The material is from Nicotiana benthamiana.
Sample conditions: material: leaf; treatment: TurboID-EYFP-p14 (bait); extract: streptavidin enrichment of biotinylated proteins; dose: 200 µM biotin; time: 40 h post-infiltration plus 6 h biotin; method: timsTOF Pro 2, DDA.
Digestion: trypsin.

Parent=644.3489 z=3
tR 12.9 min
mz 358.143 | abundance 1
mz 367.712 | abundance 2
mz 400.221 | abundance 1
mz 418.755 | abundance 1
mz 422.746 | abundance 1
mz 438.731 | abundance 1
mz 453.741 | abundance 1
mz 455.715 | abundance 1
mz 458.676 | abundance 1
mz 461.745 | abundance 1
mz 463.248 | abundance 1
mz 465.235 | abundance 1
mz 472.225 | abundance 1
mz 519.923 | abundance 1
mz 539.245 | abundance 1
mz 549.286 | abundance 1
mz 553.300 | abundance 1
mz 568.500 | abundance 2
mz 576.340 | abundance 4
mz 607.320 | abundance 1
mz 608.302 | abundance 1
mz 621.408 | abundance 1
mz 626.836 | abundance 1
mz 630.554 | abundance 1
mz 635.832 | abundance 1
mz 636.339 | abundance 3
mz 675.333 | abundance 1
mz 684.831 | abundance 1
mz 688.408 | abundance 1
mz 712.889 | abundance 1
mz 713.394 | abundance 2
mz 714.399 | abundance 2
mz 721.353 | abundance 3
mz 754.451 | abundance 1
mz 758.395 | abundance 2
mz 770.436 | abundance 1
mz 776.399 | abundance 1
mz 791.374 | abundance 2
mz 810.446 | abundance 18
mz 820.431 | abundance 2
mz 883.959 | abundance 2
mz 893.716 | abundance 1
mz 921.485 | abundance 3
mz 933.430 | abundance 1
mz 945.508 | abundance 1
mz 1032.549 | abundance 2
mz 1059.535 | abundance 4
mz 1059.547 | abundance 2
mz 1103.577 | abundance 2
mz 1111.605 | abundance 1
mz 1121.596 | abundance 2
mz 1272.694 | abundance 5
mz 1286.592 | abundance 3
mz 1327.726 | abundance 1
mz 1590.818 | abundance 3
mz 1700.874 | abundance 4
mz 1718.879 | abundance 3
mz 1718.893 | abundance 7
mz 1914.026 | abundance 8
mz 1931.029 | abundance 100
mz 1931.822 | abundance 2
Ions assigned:
| m/z | ion |
|---|---|
| 463.248 | y5 |
| 576.340 | y6 |
| 713.394 | y7 |
| 810.446 | y8 |
| 1111.605 | y11 |
| 1590.818 | y15 |
| 1718.879 | y16 |
| 607.320 | b5 |
| 721.353 | b6 |
| 820.431 | b7 |
| 921.485 | b8 |
| 1121.596 | b10 |
| 1700.874 | y16-H2O |
| 1103.577 | b10-H2O |
| 883.959 | b17-H2O^2+ |
| 1931.029 | precursor |
Suggested sequence: LVQHENVTVTPHLGASTK (prob. 0.99)
Monoisotopic mass: 1930.0272 Da; Bonds covered: 10 of 17; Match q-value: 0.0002; Order taken from the database: L1-V2, H4-E5, V9-T10, G14-K18